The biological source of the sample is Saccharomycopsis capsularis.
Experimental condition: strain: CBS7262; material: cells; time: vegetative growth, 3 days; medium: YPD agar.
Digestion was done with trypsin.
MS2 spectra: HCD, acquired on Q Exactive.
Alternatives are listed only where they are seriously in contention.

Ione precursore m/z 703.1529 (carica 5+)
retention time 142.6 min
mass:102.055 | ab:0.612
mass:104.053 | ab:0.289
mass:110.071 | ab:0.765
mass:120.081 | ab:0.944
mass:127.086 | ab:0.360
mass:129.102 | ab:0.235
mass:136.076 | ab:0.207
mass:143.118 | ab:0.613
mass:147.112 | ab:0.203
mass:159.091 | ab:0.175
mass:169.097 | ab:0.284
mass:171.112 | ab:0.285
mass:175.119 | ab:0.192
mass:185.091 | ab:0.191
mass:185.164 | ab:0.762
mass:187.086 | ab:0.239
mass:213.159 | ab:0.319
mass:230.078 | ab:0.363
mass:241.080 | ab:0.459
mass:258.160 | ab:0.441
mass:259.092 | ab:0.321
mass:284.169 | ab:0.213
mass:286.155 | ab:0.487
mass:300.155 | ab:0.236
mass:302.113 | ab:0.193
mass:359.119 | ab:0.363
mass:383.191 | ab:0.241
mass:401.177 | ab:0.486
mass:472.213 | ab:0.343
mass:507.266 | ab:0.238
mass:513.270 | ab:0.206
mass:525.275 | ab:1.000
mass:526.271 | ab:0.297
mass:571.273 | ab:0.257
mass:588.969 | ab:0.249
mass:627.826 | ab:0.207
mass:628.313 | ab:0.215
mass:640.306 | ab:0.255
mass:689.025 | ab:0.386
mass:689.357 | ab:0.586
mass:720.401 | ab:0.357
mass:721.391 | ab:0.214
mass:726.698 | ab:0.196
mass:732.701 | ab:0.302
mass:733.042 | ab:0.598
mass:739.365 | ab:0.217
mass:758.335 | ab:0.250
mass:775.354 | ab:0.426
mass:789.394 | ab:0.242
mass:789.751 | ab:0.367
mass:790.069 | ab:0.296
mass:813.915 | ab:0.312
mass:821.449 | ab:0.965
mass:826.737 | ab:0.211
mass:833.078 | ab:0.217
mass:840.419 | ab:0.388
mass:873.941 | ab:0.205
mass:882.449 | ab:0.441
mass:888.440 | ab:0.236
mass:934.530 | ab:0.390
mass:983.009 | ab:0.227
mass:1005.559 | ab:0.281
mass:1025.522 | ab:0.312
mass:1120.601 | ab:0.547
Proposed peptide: VINDEFGIEEGLMTTVHSITATQK(+57.02)TVDGPSHK
Probability correct: 90%
Formula: C151H243N41O53S
Theoretical neutral mass: 3510.7301 Da
Precursor error: -0.6 ppm
Bond coverage: 17 of 31
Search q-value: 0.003
Measured neutral mass: 3510.728 Da
Order taken from the database: V1-I2, N3-E5, F6-G7, G11-L12, T14-V16, S18-A21, T22-Q23, G28-S30
Fragment annotation:
m/z 102.055: imm. E
m/z 104.053: imm. M
m/z 110.071: imm. H
m/z 120.081: imm. F
m/z 129.102: y1-H2O
m/z 143.118: internal-GI-CO
m/z 147.112: y1
m/z 171.112: internal-GI
m/z 185.091: internal-PS
m/z 185.164: a2
m/z 213.159: b2
m/z 230.078: internal-ND
m/z 241.080: internal-EE-H2O
m/z 259.092: internal-EE
m/z 284.169: y2
m/z 300.155: internal-GIE
m/z 359.119: internal-NDE
m/z 507.266: y5-H2O
m/z 513.270: y9++
m/z 525.275: y5
m/z 571.273: b5
m/z 627.826: y11++
m/z 640.306: y6
m/z 689.025: y19+++
m/z 689.357: y19+++ isotope
m/z 732.701: y20+++
m/z 733.042: y20+++ isotope
m/z 739.365: y7
m/z 758.335: b7-NH3
m/z 775.354: b7
m/z 789.394: y22+++
m/z 813.915: y15++
m/z 840.419: y8
m/z 873.941: y16-NH3++
m/z 882.449: y16++
m/z 888.440: b8
m/z 1025.522: y9